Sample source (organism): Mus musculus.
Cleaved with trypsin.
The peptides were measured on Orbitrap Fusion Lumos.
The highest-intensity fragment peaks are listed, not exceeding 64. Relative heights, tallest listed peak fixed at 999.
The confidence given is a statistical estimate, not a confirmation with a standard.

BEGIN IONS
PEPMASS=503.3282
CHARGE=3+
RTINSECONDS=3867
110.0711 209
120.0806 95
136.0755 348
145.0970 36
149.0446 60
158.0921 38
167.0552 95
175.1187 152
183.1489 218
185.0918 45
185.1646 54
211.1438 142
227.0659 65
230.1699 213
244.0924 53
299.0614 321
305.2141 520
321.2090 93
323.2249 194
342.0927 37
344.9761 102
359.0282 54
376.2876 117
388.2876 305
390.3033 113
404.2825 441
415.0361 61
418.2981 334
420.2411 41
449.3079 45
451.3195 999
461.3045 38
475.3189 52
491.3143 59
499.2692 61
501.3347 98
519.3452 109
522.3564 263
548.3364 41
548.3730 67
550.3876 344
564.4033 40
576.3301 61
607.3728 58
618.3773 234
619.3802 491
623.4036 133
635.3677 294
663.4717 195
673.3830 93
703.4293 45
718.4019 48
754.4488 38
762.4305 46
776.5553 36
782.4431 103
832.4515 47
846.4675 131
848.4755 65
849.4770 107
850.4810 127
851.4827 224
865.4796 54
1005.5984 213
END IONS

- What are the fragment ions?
  y1 451.3195, y2 550.3876, y3 663.4717, y4 776.5553, b3 635.3677, a3 607.3728, whole tag 305.2141

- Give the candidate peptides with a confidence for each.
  {"SDK[TMTpro]PLLVK[TMTpro]": 0.99}

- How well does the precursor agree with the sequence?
  Compared with the calculated m/z (503.3283), the error amounts to -0.2 ppm.